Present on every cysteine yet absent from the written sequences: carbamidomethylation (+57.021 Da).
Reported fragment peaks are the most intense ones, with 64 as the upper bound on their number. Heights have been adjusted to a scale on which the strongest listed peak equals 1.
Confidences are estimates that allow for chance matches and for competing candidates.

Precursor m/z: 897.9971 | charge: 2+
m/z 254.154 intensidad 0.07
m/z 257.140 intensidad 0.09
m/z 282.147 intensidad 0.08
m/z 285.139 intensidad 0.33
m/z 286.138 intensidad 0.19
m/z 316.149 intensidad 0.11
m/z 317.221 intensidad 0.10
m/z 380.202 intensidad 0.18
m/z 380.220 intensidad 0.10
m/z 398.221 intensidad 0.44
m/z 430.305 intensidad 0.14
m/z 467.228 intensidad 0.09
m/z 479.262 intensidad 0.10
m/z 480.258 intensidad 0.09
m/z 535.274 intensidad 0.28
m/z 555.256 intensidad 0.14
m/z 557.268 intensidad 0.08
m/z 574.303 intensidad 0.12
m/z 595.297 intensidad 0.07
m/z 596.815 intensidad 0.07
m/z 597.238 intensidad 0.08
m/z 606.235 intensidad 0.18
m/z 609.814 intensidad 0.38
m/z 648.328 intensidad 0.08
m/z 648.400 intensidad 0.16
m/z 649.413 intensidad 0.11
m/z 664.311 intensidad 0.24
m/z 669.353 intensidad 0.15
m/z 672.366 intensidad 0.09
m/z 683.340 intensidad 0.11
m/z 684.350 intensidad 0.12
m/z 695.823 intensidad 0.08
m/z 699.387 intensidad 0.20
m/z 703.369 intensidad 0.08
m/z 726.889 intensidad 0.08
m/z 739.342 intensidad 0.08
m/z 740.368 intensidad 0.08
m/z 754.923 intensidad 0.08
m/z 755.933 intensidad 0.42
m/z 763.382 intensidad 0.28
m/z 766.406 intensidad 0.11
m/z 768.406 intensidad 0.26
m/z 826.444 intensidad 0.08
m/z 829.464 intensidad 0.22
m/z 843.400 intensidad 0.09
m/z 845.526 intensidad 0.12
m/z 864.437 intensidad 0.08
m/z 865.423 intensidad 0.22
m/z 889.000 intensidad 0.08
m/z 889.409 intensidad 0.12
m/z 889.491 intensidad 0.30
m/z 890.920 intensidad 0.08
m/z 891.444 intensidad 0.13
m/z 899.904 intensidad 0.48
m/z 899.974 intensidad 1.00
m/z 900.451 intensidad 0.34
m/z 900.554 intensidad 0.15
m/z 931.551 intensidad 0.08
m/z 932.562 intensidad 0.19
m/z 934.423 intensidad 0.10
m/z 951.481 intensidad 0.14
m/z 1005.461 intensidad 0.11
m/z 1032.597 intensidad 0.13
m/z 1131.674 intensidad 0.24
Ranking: {"HFIHEVTSPVAFLGLK": "99%"}
Formula: C86H131N21O21; Theoretical neutral mass: 1793.9828 Da; Precursor error: -1.8 ppm; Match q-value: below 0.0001; Protein match: 3-isopropylmalate dehydratase large subunit (leuC, A0AAC9CYC9); Protein positions: 30-45; Precursor neutral mass: 1793.980 Da
Assignments: 257.140: a2, 285.139: b2, 286.138: internal TSP, 317.221: y3, 380.202: b3-H2O, 398.221: b3, 430.305: y4, 467.228: b8-H2O 2+, 479.262: internal IHEV, 535.274: b4, 574.303: b10 2+, 609.814: b11 2+, 648.400: y6, 664.311: b5, 683.340: b12 2+, 699.387: y13 2+, 755.933: y14 2+, 763.382: b6, 768.406: b14 2+, 829.464: y15 2+, 864.437: b7, 889.000: prec-H2O 2+, 889.491: prec-NH3 2+, 931.551: y9, 951.481: b8, 1032.597: y10, 1131.674: y11

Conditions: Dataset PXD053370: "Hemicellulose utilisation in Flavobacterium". Organism: Flavobacterium sp. F52. Sample details: strain: DSM2064 (UW101); material: whole cells; medium: minimal A medium with xyloglucan. The protease here was trypsin. Which instrument? Orbitrap Fusion.